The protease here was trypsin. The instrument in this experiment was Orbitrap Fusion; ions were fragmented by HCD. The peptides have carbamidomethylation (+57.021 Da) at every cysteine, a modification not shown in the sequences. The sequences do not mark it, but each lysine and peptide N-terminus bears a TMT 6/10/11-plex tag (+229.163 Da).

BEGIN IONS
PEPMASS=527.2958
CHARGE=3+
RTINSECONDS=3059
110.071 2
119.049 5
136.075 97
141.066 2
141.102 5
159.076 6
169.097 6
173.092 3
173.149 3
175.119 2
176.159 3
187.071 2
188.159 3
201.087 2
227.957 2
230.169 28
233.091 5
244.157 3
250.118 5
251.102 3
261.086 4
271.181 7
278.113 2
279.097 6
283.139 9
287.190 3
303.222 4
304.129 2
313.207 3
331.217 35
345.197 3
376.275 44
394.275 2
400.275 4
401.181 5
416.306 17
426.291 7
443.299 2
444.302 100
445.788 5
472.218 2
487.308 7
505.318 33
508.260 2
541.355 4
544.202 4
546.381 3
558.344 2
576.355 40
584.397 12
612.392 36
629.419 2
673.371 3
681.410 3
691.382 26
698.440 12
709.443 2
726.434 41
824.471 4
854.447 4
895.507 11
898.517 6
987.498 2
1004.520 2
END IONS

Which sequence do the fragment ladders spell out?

The precursor at m/z 527.2958 with charge 3+ has a neutral mass of 1578.866 Da.

y ions in order from the C-terminus, measured from water plus a proton (19.018):
y1 376.275: +357.257 = K(+229.16)
y2 505.318: +129.043 = E
y3 576.355: +71.037 = A
y4 691.382: +115.027 = D
y5 854.447: +163.065 = Y
Interval from the last y ion to the full peptide (MH+): 725.43 = a gap that this step does not resolve

b ions, from the N-terminus, starting at a proton (1.007):
b1 331.217: +330.210 = T with the terminal +229.16
b2 444.302: +113.085 = L/I
b3 541.355: +97.053 = P
b4 612.392: +71.037 = A
b5 726.434: +114.042 = N
b7 1004.520: +278.086 = a mass that would fit D + Y, or M + M(+15.99)
How far from the last b ion to MH+ minus water? 557.34 = a gap that this step does not resolve

The peptide TIPANYDAEK is the match, with a theoretical mass of 1578.866 Da. The steps do not tell L from I, so the letters chosen there are not shown by the ladders.

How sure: firm
Ion assignments:
Imm-Y	136.075
int(PA-CO)	141.102
int(DA-CO)	159.076
int(PA)	169.097
int(AE-CO)	173.092
int(DA)	187.071
int(AE)	201.087
whole tag	230.169
y2-H2O++	244.157
int(NY-CO)	250.118
int(YD-CO)	251.102
int(NY)	278.113
int(YD)	279.097
int(PAN)	283.139
a1	303.222
b1	331.217
y1	376.275
a2	416.306
b2-H2O	426.291
b2	444.302
y2-H2O	487.308
y2	505.318
b3	541.355
y3-H2O	558.344
y3	576.355
a4	584.397
b4	612.392
y4-H2O	673.371
y4	691.382
a5	698.440
b5	726.434
y5	854.447
b7-NH3	987.498
b7	1004.520